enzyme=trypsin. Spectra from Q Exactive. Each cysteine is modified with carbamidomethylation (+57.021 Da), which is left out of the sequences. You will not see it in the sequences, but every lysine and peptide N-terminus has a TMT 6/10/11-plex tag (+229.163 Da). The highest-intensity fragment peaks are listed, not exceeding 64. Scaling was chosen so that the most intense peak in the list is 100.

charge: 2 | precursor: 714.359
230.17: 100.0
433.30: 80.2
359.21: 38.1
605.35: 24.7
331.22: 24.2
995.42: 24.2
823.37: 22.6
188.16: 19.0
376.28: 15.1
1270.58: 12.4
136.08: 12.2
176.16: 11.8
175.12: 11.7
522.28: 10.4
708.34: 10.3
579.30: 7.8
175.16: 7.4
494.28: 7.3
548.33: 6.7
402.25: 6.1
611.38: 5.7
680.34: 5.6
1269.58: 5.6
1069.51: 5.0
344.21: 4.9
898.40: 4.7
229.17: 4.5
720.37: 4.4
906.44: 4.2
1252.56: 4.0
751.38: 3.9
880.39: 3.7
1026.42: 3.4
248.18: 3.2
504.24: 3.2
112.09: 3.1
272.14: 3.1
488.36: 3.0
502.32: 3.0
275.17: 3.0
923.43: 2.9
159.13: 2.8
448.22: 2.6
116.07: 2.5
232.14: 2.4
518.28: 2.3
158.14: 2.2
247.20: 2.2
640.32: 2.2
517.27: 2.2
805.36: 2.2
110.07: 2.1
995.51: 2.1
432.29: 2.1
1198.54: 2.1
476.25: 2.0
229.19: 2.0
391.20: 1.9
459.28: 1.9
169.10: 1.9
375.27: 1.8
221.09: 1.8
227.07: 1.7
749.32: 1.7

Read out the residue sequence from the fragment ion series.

The precursor, m/z 714.359 with charge state 2+, has neutral mass 1426.703 Da.

Start at 19.018 (water plus a proton) and follow the y series from the C-terminus:
y1 376.28: +357.26 = K(+229.16)
y2 433.30: +57.02 = G
y3 548.33: +115.03 = tentatively D
y4 605.35: +57.02 = G
y5 720.37: +115.02 = D
y? 906.44: +186.07 = maybe W, or A + D, or E + G; order not shown
y? 1069.51: +163.07 = Y
Last y ion to MH+: 358.20 = E with the terminal +229.16

b fragments, read from the N-terminus, starting with one proton (1.007):
b1 359.21: +358.20 = E with the terminal +229.16
b2 522.28: +163.07 = Y
b3 579.30: +57.02 = G
b4 708.34: +129.04 = E
b5 823.37: +115.03 = D
b6 880.39: +57.02 = G
b7 995.42: +115.03 = tentatively D
From the last b ion up to MH+ less water: 414.28 = maybe G + K(+229.16); order not shown

These steps get as far as EYGEDG[gap 115.03]GK, leaving the gaps open.

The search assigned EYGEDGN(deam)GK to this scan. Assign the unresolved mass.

- N(deam): calculated 115.027, observed 115.03
Its calculated mass is 1426.698 Da, and the precursor gives 1426.703.

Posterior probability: 99%
Fragment assignments:
- 376.28: y1
- 433.30: y2
- 548.33: y3
- 605.35: y4
- 720.37: y5
- 906.44: y7
- 1069.51: y8
- 359.21: b1
- 522.28: b2
- 579.30: b3
- 708.34: b4
- 823.37: b5
- 880.39: b6
- 995.42: b7
- 805.36: b5-H2O
- 331.22: a1
- 494.28: a2
- 680.34: a4
- 221.09: internal YG
- 136.08: imm. Y
- 230.17: whole tag